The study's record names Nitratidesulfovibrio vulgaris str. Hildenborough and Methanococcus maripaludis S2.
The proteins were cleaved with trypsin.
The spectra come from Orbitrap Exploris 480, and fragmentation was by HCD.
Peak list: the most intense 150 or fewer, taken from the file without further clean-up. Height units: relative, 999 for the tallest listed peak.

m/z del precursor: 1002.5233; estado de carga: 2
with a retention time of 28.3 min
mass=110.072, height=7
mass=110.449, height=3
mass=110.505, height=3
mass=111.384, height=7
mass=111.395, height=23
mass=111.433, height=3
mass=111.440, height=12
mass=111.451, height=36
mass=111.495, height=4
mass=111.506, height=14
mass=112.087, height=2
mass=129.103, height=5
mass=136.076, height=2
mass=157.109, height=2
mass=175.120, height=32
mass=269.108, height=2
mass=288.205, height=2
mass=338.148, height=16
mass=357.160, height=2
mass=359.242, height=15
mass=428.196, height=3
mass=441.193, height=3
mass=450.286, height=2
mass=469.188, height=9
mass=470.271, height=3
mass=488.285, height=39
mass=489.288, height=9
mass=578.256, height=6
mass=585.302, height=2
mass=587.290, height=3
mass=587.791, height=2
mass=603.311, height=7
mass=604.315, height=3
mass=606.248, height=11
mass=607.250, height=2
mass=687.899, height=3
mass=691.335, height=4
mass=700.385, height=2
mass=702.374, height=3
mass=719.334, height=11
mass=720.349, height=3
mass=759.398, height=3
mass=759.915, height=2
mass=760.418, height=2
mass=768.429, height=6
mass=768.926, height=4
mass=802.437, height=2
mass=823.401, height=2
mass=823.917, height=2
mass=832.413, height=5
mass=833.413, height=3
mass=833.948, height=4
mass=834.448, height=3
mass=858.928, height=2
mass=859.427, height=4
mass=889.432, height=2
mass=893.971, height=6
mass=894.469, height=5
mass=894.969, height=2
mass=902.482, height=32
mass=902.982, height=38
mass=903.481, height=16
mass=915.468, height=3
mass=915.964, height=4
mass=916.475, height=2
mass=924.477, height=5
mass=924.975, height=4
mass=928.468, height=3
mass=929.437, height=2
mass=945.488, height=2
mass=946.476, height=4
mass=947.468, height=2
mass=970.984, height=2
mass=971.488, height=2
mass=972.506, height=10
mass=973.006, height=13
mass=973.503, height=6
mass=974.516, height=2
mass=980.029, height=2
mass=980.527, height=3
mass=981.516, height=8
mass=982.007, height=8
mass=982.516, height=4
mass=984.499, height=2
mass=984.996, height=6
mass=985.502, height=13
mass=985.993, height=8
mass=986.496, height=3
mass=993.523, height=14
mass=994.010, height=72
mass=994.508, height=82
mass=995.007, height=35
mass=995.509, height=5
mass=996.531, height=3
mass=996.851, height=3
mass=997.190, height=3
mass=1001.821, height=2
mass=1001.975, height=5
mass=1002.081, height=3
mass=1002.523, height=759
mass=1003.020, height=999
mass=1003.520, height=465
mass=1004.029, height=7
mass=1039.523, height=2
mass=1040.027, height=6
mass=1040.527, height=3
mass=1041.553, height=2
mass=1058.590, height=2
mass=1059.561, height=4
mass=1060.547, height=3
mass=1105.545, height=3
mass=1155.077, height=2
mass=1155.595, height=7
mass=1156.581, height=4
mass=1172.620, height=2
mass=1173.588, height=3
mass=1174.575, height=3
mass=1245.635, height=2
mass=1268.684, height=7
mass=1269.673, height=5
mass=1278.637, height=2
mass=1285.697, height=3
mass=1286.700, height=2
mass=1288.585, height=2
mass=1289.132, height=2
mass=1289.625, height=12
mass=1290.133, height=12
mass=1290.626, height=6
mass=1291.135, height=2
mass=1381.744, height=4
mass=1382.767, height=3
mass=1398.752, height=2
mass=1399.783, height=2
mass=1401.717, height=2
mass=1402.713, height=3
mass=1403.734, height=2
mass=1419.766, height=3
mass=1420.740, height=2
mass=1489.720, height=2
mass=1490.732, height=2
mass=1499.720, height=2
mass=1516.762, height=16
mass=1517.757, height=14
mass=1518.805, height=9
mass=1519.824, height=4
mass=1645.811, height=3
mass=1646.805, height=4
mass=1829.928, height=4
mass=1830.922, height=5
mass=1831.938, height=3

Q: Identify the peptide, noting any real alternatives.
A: AEHMHILNLWRDEALR (0.99)

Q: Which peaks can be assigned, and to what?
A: 110.072 Imm-H, 112.087 Imm-R-NH3, 157.109 y1-H2O+, 175.120 y1+, 269.108 HM internal, 288.205 y2+, 338.148 b3+, 359.242 y3+, 441.193 a4+, 469.188 b4+, 470.271 y4-H2O+, 488.285 y4+, 489.288 y4+ iso1, 578.256 a5+, 585.302 y5-H2O+, 603.311 y5+, 604.315 y5+ iso1, 606.248 b5+, 607.250 b5+ iso1, 691.335 a6+, 719.334 b6+, 759.915 y12-NH3++, 760.418 y12-NH3++ iso1, 768.429 y12++, 768.926 y12++ iso1, 823.401 b13++, 832.413 b7+, 833.413 b7+ iso1, 833.948 y13++, 834.448 y13++ iso1, 858.928 b14++, 893.971 y14-NH3++, 894.469 y14-NH3++ iso1, 894.969 y14-NH3++ iso2, 902.482 y14++, 902.982 y14++ iso1, 903.481 y14++ iso2, 915.468 b15++, 915.964 b15++ iso1, 928.468 y7-NH3+, 929.437 b8-NH3+, 945.488 y7+, 946.476 b8+, 993.523 precursor-H2O++, 994.010 precursor-NH3++, 994.508 precursor-NH3++ iso1, 995.007 precursor-NH3++ iso2, 995.509 precursor-NH3++ iso3, 1002.523 precursor++, 1003.020 precursor++ iso1, 1003.520 precursor++ iso2, 1004.029 precursor++ iso3, 1058.590 y8+, 1059.561 b9+, 1155.595 y9-NH3+, 1172.620 y9+, 1245.635 b10+, 1268.684 y10-NH3+, 1285.697 y10+, 1286.700 y10+ iso1, 1381.744 y11-NH3+, 1401.717 b11+, 1402.713 b11+ iso1, 1499.720 b12-NH3+, 1516.762 b12+, 1517.757 b12+ iso1, 1518.805 y12-NH3+, 1645.811 b13+, 1646.805 b13+ iso1, 1829.928 b15+, 1830.922 b15+ iso1, 1831.938 b15+ iso2

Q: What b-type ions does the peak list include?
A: b3, b4, b5, b6, b7, b8, b9, b10, b11, b12, b13, b14 and b15.

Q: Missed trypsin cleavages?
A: missed=1; after R11.